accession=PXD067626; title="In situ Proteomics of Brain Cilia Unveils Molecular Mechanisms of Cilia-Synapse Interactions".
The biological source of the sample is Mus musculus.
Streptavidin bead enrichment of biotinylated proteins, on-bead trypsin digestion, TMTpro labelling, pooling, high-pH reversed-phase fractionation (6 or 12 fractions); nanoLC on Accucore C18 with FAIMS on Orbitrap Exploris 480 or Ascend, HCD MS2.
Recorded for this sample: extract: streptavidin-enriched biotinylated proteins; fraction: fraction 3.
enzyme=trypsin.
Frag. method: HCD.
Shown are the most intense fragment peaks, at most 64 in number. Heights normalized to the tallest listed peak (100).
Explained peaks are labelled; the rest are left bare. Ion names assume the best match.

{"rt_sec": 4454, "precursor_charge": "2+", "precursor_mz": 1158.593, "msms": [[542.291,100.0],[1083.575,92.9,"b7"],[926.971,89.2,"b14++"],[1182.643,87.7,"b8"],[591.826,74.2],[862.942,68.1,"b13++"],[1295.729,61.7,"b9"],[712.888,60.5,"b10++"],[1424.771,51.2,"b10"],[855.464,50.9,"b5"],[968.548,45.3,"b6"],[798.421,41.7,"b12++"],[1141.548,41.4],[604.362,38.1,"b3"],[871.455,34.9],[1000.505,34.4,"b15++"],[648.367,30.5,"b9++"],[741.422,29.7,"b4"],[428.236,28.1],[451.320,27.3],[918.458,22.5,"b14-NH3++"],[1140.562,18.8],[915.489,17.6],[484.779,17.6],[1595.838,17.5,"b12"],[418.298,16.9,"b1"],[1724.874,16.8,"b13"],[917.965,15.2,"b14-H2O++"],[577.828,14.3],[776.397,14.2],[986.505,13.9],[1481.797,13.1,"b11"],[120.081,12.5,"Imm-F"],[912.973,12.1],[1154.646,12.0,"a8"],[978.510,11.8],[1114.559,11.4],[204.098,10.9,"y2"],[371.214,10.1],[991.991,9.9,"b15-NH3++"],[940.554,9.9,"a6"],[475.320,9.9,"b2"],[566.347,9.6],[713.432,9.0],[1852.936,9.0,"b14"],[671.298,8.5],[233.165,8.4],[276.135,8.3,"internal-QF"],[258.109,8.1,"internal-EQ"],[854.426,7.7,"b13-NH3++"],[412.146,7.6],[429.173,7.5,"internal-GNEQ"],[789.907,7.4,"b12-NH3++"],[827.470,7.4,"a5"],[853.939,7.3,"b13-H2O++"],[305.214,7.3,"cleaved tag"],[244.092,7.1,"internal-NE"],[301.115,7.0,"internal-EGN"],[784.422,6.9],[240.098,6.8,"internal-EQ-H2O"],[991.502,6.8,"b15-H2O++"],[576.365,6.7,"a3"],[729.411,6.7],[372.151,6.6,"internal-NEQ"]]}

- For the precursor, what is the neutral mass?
  A neutral mass of 2315.171 Da follows from (m/z − 1.00728) × 2.

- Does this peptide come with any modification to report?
  Yes, modified as follows: a TMTpro tag on the N-terminus.

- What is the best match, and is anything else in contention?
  {"[TMTpro]-LGEHNIDVLEGNEQFINA": "99%"}

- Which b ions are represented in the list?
  b1, b2, b3, b4, b5, b6, b7, b8, b9, b10, b11, b12, b13, b14 and b15.

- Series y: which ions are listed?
  y2.

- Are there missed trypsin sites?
  Count: 0.

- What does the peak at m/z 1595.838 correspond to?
  The peak at m/z 1595.838 comes from b12, that is, the first 12 residues (LGEHNIDVLEGN), charge 1+.